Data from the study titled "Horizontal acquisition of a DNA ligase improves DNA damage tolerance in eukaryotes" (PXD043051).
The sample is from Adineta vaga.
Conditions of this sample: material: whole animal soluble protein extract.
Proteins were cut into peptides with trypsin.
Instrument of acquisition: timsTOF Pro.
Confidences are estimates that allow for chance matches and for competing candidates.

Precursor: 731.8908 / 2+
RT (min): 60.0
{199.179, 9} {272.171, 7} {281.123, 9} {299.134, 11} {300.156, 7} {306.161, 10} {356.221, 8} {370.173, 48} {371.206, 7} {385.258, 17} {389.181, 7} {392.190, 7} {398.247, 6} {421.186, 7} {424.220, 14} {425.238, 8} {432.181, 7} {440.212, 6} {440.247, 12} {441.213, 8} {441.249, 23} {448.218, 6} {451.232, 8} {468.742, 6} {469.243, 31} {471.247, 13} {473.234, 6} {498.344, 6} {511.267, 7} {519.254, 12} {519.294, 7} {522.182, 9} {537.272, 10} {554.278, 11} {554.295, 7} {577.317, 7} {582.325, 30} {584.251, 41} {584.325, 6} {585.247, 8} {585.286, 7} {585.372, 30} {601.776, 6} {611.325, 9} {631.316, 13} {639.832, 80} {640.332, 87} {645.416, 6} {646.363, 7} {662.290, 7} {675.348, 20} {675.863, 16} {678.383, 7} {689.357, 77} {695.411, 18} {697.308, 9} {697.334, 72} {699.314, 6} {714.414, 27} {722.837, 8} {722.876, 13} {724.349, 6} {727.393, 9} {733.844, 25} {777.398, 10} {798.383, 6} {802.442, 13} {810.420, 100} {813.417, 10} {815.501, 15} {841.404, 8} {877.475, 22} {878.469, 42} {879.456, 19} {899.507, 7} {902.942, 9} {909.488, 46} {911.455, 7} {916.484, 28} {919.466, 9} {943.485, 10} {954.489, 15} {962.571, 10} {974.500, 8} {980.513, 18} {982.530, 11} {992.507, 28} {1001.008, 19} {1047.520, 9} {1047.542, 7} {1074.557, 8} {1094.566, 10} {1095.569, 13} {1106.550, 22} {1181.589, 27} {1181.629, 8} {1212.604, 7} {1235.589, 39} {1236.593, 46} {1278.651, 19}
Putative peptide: LAPSNAVIIYDMR
Conf.: confident, 99%
Formula: C65H107N17O19S | Explained intensity: 42% | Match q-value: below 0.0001
Peak labels: 281.123 (int. PSN-H2O), 299.134 (int. PSN), 306.161 (y2), 370.173 (int. APSN), 421.186 (y3), 469.243 (int. PSNAV), 537.272 (b6-NH3), 554.295 (b6), 582.325 (int. PSNAVI), 584.251 (y4), 631.316 (y11-NH3^2+), 639.832 (y11^2+), 640.332 (y11^2+ iso1), 675.348 (y12^2+), 697.334 (y5), 722.876 (p-H2O^2+), 810.420 (y6), 909.488 (y7), 980.513 (y8), 1094.566 (y9), 1095.569 (y9 iso1), 1181.589 (y10), 1278.651 (y11)